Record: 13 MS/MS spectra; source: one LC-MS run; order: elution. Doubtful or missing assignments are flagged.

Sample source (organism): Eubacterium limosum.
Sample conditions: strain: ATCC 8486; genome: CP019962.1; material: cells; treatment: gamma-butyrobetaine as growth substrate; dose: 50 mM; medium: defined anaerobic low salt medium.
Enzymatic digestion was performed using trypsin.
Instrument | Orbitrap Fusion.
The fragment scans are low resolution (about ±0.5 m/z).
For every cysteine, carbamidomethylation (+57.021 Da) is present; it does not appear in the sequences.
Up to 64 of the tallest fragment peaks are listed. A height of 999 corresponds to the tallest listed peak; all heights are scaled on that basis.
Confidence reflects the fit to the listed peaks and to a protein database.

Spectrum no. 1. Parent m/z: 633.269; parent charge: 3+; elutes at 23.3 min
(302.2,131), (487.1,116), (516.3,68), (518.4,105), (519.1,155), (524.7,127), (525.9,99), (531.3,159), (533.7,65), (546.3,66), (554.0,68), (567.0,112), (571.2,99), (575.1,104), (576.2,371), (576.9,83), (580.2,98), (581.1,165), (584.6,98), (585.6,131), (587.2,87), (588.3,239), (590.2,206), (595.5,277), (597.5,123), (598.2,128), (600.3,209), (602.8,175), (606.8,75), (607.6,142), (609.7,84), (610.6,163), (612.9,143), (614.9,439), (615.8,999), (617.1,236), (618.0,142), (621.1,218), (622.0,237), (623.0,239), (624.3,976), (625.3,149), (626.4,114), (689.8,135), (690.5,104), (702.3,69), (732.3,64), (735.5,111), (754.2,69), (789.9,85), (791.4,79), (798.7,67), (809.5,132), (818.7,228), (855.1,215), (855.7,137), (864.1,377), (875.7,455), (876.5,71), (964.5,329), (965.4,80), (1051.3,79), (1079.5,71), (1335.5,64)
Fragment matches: {"875.7": "b16 2+", "864.1": "y15 2+", "818.7": "b15 2+", "590.2": "b11 2+", "531.3": "y9-H2O 2+", "689.8": "b13 2+ or y12-H2O 2+", "809.5": "b15-H2O 2+", "302.2": "b3", "789.9": "y14-H2O 2+", "1079.5": "y9", "702.3": "y6-H2O", "516.3": "b10-H2O 2+", "798.7": "y14 2+", "732.3": "b7"}
Likeliest peptide: AVMAEETSETEAEEKN[Deamidated]E - uncertain, 45%

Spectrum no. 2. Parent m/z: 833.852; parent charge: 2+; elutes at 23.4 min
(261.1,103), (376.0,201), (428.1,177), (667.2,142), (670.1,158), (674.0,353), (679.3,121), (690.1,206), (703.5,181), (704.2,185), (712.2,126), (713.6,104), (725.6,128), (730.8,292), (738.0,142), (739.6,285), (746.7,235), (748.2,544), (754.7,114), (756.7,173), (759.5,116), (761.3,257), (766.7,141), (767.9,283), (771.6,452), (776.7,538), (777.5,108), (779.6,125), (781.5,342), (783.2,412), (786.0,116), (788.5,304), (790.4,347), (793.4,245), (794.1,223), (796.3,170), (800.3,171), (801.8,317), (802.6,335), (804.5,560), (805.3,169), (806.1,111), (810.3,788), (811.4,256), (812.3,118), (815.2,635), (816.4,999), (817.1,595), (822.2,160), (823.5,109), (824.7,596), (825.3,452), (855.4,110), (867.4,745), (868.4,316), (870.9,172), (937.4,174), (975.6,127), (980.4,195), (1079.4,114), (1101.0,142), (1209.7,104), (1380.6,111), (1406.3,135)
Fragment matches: {"810.3": "y7", "867.4": "y8", "824.7": "p-H2O 2+", "748.2": "y14 2+", "868.4": "y8 isotope", "811.4": "y7 isotope", "793.4": "y7-NH3", "376.0": "y3", "980.4": "y9", "800.3": "b8", "670.1": "b7-NH3", "1380.6": "y13", "1209.7": "y11", "261.1": "y2"}
Likeliest peptide: ATNGNN[Deamidated]NLGGDDFDNK - outside chance, 30%; or ATN[Deamidated]GNNNLGGDDFDNK - outside chance, 30%; or ATNGN[Deamidated]NNLGGDDFDNK - outside chance, 20%; or ATNGNNN[Deamidated]LGGDDFDNK - outside chance, 15%

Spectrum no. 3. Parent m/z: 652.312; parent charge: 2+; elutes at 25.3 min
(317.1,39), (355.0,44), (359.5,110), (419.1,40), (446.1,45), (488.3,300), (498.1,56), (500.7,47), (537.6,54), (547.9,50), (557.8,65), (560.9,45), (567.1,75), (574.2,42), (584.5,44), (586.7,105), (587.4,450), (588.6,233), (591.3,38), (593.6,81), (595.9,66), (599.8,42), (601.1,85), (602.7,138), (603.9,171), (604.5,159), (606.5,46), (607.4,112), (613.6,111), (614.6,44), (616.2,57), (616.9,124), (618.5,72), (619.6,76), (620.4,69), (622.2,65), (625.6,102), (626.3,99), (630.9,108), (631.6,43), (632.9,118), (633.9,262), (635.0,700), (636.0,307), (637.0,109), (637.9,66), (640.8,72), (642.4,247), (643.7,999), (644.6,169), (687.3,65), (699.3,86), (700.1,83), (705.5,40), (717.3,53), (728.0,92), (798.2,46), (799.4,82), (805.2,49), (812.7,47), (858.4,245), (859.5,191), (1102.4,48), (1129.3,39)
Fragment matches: {"643.7": "p-H2O 2+", "587.4": "y5", "488.3": "y4", "858.4": "y8", "588.6": "y5 isotope", "359.5": "y3", "699.3": "b7-H2O", "601.1": "b6-NH3", "799.4": "b8-NH3", "717.3": "b7", "1102.4": "y10", "798.2": "b8-H2O", "446.1": "b4", "317.1": "b3"}
Likeliest peptide: SNDEN[Deamidated]GVVEAIR - probable, 90%
Backbone bonds with an ion: 6 of 11; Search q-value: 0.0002

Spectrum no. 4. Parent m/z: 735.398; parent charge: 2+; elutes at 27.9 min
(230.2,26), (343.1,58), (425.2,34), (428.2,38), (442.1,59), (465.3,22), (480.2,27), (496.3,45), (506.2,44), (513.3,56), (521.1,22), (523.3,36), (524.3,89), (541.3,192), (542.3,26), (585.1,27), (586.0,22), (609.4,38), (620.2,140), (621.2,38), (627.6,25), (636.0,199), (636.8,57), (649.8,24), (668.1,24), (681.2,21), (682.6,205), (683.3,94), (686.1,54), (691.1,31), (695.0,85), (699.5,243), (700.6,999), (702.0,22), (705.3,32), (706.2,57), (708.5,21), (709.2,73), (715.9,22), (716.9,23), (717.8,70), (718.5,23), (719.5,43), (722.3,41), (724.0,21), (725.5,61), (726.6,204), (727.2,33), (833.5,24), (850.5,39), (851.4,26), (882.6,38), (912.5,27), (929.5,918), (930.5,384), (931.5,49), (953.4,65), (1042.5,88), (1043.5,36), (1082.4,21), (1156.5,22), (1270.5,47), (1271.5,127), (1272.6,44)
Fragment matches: {"929.5": "y8", "930.5": "y8 isotope", "726.6": "p-H2O 2+", "636.0": "y11 2+", "541.3": "b5", "620.2": "y5", "1271.5": "y11", "524.3": "b5-NH3", "1042.5": "y9", "1272.6": "y11 isotope", "506.2": "y4", "850.5": "b8", "428.2": "b4", "523.3": "b5-H2O", "1043.5": "y9 isotope", "912.5": "y8-NH3", "542.3": "b5 isotope", "851.4": "b8 isotope", "833.5": "b8-NH3", "1156.5": "y10"}
Likeliest peptide: VVN[Deamidated]NIPLVNEETK - probable, 85%; or VVNN[Deamidated]IPLVNEETK - outside chance, 15%
Backbone bonds with an ion: 6 of 12; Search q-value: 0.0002

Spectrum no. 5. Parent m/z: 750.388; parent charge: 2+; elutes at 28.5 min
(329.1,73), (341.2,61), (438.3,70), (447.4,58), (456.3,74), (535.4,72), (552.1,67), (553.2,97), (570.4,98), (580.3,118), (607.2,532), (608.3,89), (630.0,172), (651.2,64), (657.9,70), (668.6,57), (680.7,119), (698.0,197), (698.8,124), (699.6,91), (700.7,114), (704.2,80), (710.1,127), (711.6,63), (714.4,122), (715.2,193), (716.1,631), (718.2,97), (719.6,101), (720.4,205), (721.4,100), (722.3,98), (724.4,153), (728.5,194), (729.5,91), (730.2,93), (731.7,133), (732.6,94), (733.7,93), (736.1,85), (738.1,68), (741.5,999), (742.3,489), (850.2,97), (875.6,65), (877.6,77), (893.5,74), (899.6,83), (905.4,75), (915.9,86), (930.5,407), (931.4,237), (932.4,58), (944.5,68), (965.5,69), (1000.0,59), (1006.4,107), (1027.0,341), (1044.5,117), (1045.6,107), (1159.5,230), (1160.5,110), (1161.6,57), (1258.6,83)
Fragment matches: {"741.5": "p-H2O 2+", "607.2": "y5", "930.5": "y8", "931.4": "y8 isotope", "1159.5": "y10", "720.4": "y6", "630.0": "y11 2+", "580.3": "y10 2+", "1044.5": "y9", "1160.5": "y10 isotope", "721.4": "y6 isotope", "570.4": "b5", "553.2": "b5-NH3", "608.3": "y5 isotope", "1258.6": "y11", "456.3": "b4", "893.5": "b8", "438.3": "b4-H2O", "341.2": "b3"}
Likeliest peptide: QLVN[Deamidated]NPLICQSGR - favoured, 65%; or QLVNN[Deamidated]PLICQSGR - outside chance, 35%

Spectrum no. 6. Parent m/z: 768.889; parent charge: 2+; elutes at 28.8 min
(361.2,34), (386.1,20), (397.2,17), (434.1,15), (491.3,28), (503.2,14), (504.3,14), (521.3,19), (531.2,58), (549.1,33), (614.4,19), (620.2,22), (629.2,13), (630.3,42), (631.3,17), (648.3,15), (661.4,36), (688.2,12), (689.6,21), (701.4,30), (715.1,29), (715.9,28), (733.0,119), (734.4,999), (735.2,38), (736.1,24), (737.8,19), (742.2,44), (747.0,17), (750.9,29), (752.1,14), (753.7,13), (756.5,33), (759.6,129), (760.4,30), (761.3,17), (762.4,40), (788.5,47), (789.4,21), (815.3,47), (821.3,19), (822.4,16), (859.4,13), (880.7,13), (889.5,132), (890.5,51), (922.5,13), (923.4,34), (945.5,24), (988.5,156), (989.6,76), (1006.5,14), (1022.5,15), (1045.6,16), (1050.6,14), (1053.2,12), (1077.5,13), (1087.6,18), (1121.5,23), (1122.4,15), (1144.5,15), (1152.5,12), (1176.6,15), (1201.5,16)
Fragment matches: {"988.5": "y10", "889.5": "y9", "759.6": "p-H2O 2+", "788.5": "y8", "361.2": "y3", "549.1": "b6", "701.4": "y7", "620.2": "a7", "789.4": "y8 isotope"}
Likeliest peptide: YN[Deamidated]GGGVVTSAVAVADR - probable, 95%
Backbone bonds with an ion: 5 of 15; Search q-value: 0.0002

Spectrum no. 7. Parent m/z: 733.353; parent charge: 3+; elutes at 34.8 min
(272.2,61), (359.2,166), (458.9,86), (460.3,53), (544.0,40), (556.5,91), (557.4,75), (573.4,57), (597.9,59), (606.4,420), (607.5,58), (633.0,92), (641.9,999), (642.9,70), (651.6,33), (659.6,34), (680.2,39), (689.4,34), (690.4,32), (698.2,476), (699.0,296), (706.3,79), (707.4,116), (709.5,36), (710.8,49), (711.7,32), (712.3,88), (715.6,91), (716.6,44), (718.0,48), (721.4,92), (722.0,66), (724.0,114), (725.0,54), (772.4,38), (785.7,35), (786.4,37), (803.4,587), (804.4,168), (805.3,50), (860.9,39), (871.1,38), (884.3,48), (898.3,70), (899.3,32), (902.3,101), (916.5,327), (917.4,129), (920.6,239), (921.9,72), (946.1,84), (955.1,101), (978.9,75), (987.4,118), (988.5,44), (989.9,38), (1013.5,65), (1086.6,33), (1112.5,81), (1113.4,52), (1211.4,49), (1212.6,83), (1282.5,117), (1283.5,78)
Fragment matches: {"641.9": "b12 2+", "803.4": "y7", "698.2": "b13 2+", "606.4": "b11 2+", "916.5": "y8", "920.6": "b17 2+", "804.4": "y7 isotope", "359.2": "y3", "917.4": "y8 isotope", "987.4": "y9", "1282.5": "b12", "955.1": "b18-H2O 2+", "633.0": "b12-H2O 2+", "721.4": "b7", "458.9": "y8 2+", "1112.5": "b10", "1283.5": "b12 isotope", "1013.5": "b9", "272.2": "y2", "573.4": "y5", "460.3": "y4", "1113.4": "b10 isotope", "1211.4": "b11", "884.3": "b8", "988.5": "y9 isotope", "860.9": "b16-H2O 2+", "786.4": "y7-NH3", "689.4": "b13-H2O 2+", "1086.6": "y10"}
Likeliest peptide: QMFGAEGYEVVAIN[Deamidated]DLTSPR - probable, 85%
Backbone bonds with an ion: 11 of 19; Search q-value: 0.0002

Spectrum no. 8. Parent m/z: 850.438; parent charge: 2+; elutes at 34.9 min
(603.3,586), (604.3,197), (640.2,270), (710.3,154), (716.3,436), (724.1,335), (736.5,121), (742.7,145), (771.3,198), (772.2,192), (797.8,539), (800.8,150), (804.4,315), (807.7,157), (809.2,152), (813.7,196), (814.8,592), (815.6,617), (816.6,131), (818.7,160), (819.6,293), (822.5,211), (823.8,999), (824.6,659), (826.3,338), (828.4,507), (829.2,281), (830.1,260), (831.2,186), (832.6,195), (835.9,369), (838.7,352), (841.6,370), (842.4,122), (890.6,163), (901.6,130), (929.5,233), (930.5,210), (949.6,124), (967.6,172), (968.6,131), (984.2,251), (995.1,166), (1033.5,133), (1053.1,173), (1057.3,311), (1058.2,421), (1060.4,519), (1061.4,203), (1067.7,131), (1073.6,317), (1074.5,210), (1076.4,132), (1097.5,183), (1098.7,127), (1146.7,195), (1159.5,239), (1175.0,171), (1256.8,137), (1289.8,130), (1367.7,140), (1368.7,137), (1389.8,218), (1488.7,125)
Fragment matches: {"815.6": "y8", "603.3": "y6", "1060.4": "y10", "716.3": "y7", "841.6": "p-H2O 2+", "640.2": "b6", "984.2": "b9", "1159.5": "y11", "929.5": "y9", "1389.8": "y13", "1061.4": "y10 isotope", "771.3": "b7", "604.3": "y6 isotope", "1097.5": "b10", "1367.7": "b13", "1368.7": "b13 isotope", "816.6": "y8 isotope", "1098.7": "b10 isotope", "1488.7": "y14"}
Likeliest peptide: PNVTEVMNVIGNVEGK - secure, 99%
Backbone bonds with an ion: 9 of 15; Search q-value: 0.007

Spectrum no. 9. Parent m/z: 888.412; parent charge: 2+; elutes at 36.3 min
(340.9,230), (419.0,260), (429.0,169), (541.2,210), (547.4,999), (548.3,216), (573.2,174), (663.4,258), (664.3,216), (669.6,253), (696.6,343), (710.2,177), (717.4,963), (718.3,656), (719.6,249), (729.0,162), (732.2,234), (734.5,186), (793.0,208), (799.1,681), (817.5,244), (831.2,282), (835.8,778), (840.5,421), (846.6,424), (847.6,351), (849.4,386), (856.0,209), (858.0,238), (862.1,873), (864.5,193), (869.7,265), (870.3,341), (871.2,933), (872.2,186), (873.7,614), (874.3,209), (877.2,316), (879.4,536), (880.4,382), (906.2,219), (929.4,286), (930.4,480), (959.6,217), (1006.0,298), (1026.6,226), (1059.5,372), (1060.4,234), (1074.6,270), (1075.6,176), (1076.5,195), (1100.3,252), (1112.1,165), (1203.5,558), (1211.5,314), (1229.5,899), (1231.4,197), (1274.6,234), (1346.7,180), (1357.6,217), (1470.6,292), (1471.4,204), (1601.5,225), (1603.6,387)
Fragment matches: {"547.4": "y4", "717.4": "y6", "1229.5": "b12", "1203.5": "y10", "879.4": "p-H2O 2+", "930.4": "b9", "846.6": "y7", "1059.5": "b10", "1211.5": "b12-H2O", "1470.6": "b14", "1074.6": "y9", "1274.6": "y11", "1060.4": "b10 isotope", "959.6": "y8", "1357.6": "b13", "548.3": "y4 isotope", "1471.4": "b14 isotope", "1075.6": "y9 isotope", "573.2": "b6", "729.0": "y13-H2O 2+"}
Likeliest peptide: N[Deamidated]ADEAAEDLEGLQIMR - probable, 95%
Backbone bonds with an ion: 9 of 15; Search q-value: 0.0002

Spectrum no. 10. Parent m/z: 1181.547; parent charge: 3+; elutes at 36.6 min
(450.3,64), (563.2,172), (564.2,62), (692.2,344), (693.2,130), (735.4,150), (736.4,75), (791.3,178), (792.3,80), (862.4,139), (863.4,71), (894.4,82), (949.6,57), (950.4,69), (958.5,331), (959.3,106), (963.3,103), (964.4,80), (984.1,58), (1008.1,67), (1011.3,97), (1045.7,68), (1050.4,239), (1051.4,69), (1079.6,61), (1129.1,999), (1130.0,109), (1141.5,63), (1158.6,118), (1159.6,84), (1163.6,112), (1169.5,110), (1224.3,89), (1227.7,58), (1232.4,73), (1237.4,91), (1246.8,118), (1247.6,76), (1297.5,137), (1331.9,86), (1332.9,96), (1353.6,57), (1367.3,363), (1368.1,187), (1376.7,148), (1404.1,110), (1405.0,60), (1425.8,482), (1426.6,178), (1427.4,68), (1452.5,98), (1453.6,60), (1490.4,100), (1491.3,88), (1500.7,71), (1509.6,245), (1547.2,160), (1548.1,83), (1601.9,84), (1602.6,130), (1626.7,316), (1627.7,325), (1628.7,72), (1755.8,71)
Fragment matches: {"1425.8": "b29 2+", "692.2": "y5", "958.5": "y18 2+", "1509.6": "y28 2+", "1050.4": "y9", "791.3": "y6", "563.2": "y4", "1547.2": "b31 2+", "735.4": "b8", "1376.7": "b28 2+", "862.4": "y7", "693.2": "y5 isotope", "1602.6": "y31 2+", "1158.6": "y22 2+", "1452.5": "y13", "894.4": "y16 2+", "792.3": "y6 isotope", "736.4": "b8 isotope", "1755.8": "b18", "863.4": "y7 isotope", "1051.4": "y9 isotope", "1008.1": "y19 2+", "450.3": "y3", "564.2": "y4 isotope", "1453.6": "y13 isotope", "1227.7": "b12", "949.6": "y18-H2O 2+"}
Likeliest peptide: IIIGGAPISQ[Deamidated]EFADDVGADGYSEDASTAVELCDR - probable, 85%
Backbone bonds with an ion: 14 of 33

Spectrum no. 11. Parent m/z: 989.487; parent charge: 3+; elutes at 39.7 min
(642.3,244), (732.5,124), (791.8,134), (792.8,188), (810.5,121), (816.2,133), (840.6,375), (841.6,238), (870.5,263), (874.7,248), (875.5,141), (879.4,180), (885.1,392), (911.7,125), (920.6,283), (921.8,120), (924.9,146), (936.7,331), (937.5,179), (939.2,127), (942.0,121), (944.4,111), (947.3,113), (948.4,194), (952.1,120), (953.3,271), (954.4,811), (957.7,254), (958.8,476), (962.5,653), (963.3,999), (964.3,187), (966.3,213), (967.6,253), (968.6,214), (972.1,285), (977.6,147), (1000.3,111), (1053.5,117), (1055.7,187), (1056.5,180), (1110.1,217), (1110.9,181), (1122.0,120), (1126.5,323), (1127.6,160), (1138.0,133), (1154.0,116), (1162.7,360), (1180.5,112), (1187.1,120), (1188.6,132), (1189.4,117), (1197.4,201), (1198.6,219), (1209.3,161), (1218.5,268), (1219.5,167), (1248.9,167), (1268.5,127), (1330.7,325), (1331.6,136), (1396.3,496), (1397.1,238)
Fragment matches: {"1396.3": "b27 2+", "885.1": "b18 2+", "840.6": "b17-H2O 2+", "1162.7": "y21 2+", "1330.7": "b26-H2O 2+", "1126.5": "y9", "920.6": "b19 2+", "1218.5": "b12", "874.7": "y16 2+", "642.3": "b7", "966.3": "y8", "1197.4": "y10", "948.4": "y8-H2O or y17 2+", "792.8": "b16 2+", "879.4": "y7", "1219.5": "b12 isotope", "1127.6": "y9 isotope", "1268.5": "y11", "732.5": "y6", "810.5": "b9", "1053.5": "b11-H2O", "1180.5": "y10-NH3"}
Likeliest peptide: IGVGDSLPATCFPPATLAACSFDESLIR isolated at M+1 - probable, 90%
Backbone bonds with an ion: 11 of 27; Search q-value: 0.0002

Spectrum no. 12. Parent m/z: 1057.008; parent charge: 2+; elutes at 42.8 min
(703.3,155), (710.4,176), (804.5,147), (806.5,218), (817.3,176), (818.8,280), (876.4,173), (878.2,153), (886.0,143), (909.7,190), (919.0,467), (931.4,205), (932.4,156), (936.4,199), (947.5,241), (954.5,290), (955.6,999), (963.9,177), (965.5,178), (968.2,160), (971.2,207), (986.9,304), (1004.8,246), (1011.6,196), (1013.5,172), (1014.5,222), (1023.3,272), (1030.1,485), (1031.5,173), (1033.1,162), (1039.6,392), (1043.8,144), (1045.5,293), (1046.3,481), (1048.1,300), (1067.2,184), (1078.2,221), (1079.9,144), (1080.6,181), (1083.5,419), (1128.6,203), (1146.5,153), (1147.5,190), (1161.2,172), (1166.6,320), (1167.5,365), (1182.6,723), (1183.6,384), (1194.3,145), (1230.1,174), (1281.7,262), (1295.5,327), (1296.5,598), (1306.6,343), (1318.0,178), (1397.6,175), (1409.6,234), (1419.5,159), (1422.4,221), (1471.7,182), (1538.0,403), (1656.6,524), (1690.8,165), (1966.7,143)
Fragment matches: {"1182.6": "y10", "1656.6": "y14", "1083.5": "y9", "1183.6": "y10 isotope", "1048.1": "p-H2O 2+", "954.5": "y8", "1281.7": "y11", "931.4": "b8", "936.4": "y8-H2O", "1013.5": "b9-NH3", "1419.5": "b12", "932.4": "b8 isotope", "804.5": "a7"}
Likeliest peptide: LIN[Deamidated]DPYDVVEEMVEGYVK - probable, 85%
Backbone bonds with an ion: 6 of 17; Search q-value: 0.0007

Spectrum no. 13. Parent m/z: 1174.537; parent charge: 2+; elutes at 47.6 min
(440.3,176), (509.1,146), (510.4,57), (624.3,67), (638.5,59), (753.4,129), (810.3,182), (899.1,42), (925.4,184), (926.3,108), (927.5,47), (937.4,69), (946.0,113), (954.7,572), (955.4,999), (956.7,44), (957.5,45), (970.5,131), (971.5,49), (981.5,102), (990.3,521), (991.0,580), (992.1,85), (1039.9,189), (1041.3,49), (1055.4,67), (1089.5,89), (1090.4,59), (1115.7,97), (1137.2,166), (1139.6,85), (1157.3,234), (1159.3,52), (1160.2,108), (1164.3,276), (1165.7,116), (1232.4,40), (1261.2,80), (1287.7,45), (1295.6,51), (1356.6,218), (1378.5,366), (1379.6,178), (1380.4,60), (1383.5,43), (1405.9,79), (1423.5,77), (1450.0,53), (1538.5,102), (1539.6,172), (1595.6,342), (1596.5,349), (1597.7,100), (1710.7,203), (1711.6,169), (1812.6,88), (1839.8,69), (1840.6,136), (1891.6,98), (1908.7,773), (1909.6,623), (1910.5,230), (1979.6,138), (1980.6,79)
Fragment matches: {"955.4": "y16 2+", "1908.7": "y16", "1909.6": "y16 isotope", "990.3": "y17 2+", "1378.5": "y11", "1596.5": "y13 isotope", "1595.6": "y13", "1710.7": "y14", "1039.9": "y18 2+", "925.4": "y7", "810.3": "y6 or b9", "1379.6": "y11 isotope", "440.3": "b5", "1711.6": "y14 isotope", "1137.2": "y20-H2O 2+", "509.1": "y4", "1979.6": "y17", "970.5": "b10", "753.4": "b8", "1165.7": "p-H2O 2+", "946.0": "y16-H2O 2+", "926.3": "y7 isotope", "981.5": "y17-H2O 2+", "1538.5": "y12 or b15", "1891.6": "y16-NH3", "1089.5": "y19 2+", "1980.6": "y17 isotope", "1423.5": "b14", "1839.8": "b17", "624.3": "y5", "638.5": "b7", "971.5": "b10 isotope"}
Likeliest peptide: GLVVAPTN[Deamidated]GCPNLEDWDGNYR - secure, 98%
Backbone bonds with an ion: 10 of 20; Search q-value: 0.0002